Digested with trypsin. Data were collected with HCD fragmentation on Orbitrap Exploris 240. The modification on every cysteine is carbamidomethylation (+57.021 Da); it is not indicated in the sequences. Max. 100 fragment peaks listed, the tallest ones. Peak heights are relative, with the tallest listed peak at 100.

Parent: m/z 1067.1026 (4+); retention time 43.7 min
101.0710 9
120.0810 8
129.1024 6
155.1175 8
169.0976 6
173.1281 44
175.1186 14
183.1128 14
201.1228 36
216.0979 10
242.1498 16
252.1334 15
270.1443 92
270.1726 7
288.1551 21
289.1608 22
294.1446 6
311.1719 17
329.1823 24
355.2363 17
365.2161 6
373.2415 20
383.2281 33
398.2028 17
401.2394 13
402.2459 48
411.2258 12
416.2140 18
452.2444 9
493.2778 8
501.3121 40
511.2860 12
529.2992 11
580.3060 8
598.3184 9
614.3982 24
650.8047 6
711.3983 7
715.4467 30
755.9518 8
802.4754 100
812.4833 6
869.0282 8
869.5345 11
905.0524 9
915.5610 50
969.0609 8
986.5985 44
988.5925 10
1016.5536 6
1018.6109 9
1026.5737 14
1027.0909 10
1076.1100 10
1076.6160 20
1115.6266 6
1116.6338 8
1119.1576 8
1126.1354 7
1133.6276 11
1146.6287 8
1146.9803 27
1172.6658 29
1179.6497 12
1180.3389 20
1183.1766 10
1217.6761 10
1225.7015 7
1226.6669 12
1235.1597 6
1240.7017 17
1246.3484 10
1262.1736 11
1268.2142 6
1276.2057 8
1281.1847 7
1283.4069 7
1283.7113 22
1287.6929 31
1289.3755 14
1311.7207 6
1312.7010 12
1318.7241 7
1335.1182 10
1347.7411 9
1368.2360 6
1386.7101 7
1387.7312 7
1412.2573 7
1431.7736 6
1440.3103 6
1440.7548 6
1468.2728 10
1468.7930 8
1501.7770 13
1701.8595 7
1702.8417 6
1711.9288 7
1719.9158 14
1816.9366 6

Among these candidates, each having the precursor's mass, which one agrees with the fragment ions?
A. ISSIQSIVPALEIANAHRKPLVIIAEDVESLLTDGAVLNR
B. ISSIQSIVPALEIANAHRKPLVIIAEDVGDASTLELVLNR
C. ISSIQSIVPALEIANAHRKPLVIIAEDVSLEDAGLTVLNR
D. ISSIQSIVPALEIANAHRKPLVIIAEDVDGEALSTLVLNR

Best fit: D
Looking at matched b and y ions, we get 16 for A, 18 for B, 18 for C and 23 for D.

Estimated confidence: 0.99
Peak identities: 802.4754 = y7 | 270.1443 = b3-H2O | 915.5610 = y8 | 402.2459 = y3 | 986.5985 = y9 | 173.1281 = a2 | 501.3121 = y4 | 201.1228 = b2 | 383.2281 = b4-H2O | 1287.6929 = y12 | 715.4467 = y6 | 1172.6658 = y11 | 614.3982 = y5 | 329.1823 = int SIQ | 289.1608 = y2 | 288.1551 = b3 | 373.2415 = a4 | 416.2140 = int SSIQ | 311.1719 = int SIQ-H2O | 242.1498 = int IQ | 175.1186 = y1 | 183.1128 = b2-H2O | 1501.7770 = y14 | 401.2394 = b4 | 411.2258 = int PALE | 511.2860 = b5-H2O | 1179.6497 = y33^3 | 529.2992 = b5 | 216.0979 = int QS | 1183.1766 = y22^2 | 1246.3484 = y35^3 | 598.3184 = b6-H2O | 101.0710 = immonium Q | 1146.6287 = y32^3 | 1116.6338 = y10 isotope | 711.3983 = b7-H2O | 1701.8595 = y16 | 1440.3103 = b27^2 | 1115.6266 = y10 | 169.0976 = int PA